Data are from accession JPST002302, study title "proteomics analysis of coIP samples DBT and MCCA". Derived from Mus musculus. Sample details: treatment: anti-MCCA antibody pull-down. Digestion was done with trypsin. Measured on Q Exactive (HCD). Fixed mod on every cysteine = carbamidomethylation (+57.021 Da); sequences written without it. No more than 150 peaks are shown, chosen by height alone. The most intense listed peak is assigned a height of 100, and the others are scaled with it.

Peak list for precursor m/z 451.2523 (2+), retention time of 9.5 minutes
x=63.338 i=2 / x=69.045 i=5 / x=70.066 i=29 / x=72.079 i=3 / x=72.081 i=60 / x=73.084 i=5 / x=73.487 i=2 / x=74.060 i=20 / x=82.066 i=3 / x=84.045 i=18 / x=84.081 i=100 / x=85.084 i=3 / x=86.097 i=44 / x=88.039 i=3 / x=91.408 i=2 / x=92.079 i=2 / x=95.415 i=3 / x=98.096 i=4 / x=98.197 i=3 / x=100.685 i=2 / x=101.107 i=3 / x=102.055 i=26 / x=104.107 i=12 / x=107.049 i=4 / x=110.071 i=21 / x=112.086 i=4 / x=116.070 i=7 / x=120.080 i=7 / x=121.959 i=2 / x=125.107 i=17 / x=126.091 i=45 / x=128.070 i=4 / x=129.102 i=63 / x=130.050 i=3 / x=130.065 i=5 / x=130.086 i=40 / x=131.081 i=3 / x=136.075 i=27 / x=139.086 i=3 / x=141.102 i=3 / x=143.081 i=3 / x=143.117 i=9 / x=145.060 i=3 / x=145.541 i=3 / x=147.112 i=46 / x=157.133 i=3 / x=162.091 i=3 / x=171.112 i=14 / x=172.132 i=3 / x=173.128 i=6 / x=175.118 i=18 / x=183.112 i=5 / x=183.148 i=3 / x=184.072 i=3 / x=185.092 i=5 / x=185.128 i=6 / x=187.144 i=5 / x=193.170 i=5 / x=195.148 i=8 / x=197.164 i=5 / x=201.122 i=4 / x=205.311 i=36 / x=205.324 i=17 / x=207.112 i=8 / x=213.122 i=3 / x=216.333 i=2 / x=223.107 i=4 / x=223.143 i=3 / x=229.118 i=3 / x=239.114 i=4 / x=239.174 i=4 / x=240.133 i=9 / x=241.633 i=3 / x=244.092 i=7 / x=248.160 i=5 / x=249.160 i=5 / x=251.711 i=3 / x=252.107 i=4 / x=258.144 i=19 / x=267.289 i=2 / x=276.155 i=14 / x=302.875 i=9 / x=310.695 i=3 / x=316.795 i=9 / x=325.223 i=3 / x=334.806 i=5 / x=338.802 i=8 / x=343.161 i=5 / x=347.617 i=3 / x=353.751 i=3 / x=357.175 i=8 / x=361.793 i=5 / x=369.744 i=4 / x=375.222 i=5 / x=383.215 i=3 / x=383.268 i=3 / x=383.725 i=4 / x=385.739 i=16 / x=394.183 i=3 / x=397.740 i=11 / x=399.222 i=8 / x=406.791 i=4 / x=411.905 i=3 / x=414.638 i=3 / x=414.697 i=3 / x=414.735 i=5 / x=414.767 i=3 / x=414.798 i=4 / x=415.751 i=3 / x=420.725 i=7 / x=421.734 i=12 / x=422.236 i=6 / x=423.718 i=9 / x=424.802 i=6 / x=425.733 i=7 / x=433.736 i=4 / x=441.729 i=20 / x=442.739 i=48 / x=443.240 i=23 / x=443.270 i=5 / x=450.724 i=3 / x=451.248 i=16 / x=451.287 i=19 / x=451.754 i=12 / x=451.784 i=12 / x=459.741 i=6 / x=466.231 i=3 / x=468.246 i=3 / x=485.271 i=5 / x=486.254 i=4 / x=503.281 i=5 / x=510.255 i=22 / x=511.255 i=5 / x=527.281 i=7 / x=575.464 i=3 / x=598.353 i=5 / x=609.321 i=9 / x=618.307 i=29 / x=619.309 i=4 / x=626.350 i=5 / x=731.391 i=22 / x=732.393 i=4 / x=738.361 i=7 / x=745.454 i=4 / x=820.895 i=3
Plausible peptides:
1) [+42.0106]-KLDQVEK - good, 90%
Molecular formula: C39H68N10O14
Monoisotopic mass: 900.4916 Da
Precursor mass error: -1.8 ppm
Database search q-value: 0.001
Species: Mus musculus
Order not shown by the fragments: none
Assigned peaks:
| m/z | ion |
|---|---|
| 147.112 | y1 |
| 276.155 | y2 |
| 375.222 | y3 |
| 503.281 | y4 |
| 618.307 | y5 |
| 731.391 | y6 |
| 171.112 | b1 |
| 399.222 | b3 |
| 527.281 | b4 |
| 626.350 | b5 |
| 129.102 | y1-18 |
| 130.086 | y1-17 |
| 258.144 | y2-18 |
| 485.271 | y4-18 |
| 486.254 | y4-17 |
| 510.255 | b4-17 |
| 609.321 | b5-17 |
| 738.361 | b6-17 |
| 143.117 | a1 |
| 598.353 | a5 |
| 442.739 | parent-17^2 |
| 343.161 | int DQV |
| 357.175 | int LDQ |
| 72.081 | immonium V |
| 84.045 | immonium E-18 |
| 84.081 | immonium K-17 |
| 86.097 | immonium L/I |
| 88.039 | immonium D |
| 101.107 | immonium K |
| 102.055 | immonium E |
| 73.084 | immonium V M+1 |
| 85.084 | immonium K-17 M+1 |
| 443.240 | parent-17^2 M+1 |
| 511.255 | b4-17 M+1 |
| 619.309 | y5 M+1 |
| 732.393 | y6 M+1 |